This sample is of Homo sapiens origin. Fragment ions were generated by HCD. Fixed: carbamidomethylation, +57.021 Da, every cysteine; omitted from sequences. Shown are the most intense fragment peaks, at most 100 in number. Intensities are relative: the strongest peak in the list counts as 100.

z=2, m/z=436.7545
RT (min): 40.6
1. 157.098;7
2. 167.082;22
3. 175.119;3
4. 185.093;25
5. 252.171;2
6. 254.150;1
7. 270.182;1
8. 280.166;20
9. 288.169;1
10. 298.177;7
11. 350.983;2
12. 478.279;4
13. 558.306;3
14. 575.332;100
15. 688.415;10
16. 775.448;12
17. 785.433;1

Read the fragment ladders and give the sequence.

A neutral mass of 871.494 Da follows from the precursor at m/z 436.7545 with charge 2+.

y ladder (C-terminus first), start = water + proton (19.018):
y1 175.119: +156.101 = R
y(n) 478.279: +303.160 = perhaps F + R (order unknown)
y(n) 575.332: +97.053 = P
y(n) 688.415: +113.083 = L/I
y(n) 775.448: +87.033 = S
Delta (MH+ - last y): 97.05 = P

b ions in order from the N-terminus, measured from a proton (1.007):
b2 185.093: +184.086 = perhaps P + S (order unknown)
b3 298.177: +113.084 = L/I

These singly charged ions give only part of the sequence: PSLP{303.160}R. L = Leu or Ile.

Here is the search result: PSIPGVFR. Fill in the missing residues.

The gap of 303.160 is GVF, calculated 303.158.
Its calculated mass is 871.492 Da, and the precursor gives 871.494.

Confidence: 99%
Assignments: y5 at 575.332 | b2 at 185.093 | b2-H2O at 167.082 | b3-H2O at 280.166 | y7 at 775.448 | y6 at 688.415 | b3 at 298.177 | a2 at 157.098 | y4 at 478.279 | y1 at 175.119 | y5-NH3 at 558.306 | y5++ at 288.169 | a3 at 270.182 | internal-PGV at 254.150